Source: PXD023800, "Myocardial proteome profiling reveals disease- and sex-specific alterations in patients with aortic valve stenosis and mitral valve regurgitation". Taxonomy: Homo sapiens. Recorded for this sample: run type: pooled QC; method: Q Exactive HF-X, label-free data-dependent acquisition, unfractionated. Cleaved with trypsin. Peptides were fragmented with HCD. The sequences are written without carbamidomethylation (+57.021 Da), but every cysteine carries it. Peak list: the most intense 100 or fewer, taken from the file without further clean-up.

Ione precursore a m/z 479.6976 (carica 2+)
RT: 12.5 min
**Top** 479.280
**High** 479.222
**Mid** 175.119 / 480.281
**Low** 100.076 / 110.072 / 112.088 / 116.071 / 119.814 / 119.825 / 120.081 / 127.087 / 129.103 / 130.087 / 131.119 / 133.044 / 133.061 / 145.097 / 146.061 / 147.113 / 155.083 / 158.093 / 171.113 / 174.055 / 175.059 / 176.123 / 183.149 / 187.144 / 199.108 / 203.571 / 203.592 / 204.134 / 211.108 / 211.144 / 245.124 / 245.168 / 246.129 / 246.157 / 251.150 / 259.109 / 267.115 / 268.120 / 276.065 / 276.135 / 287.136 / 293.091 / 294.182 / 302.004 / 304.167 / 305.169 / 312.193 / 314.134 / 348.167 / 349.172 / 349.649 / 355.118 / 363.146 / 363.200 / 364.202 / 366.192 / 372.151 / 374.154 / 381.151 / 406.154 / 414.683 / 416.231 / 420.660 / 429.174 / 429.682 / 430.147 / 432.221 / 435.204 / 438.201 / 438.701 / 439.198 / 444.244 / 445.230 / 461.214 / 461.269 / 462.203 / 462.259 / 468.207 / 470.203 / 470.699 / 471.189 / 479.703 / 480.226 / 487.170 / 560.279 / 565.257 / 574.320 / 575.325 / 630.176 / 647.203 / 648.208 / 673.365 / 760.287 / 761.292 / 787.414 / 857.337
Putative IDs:
1. TPLCGHCN	very high, 99%
Mods: only the fixed ones; Formula: C37H59N13O13S2; Intensity explained: 15%; Backbone bonds with an ion: 7 of 7; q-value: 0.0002; From protein: LIM domain-binding protein 3 (LDB3, O75112); Position in protein: 548-555; Observed mass: 957.381 Da; Stretches of unproven order: none
Fragment annotation:
immonium H: 110.072
immonium C(cam): 133.044
y1: 133.061
a2: 171.113
b2: 199.108
y2-NH3: 276.065
y2: 293.091
b3-H2O: 294.182
b3: 312.193
internal CGH: 355.118
y7-NH3^2: 420.660
y7^2: 429.174
y3: 430.147
prec-NH3^2: 471.189
y4: 487.170
internal PLCGH: 565.257
y5-NH3: 630.176
y5: 647.203
y5 13C: 648.208
y6: 760.287
y6 13C: 761.292
y7: 857.337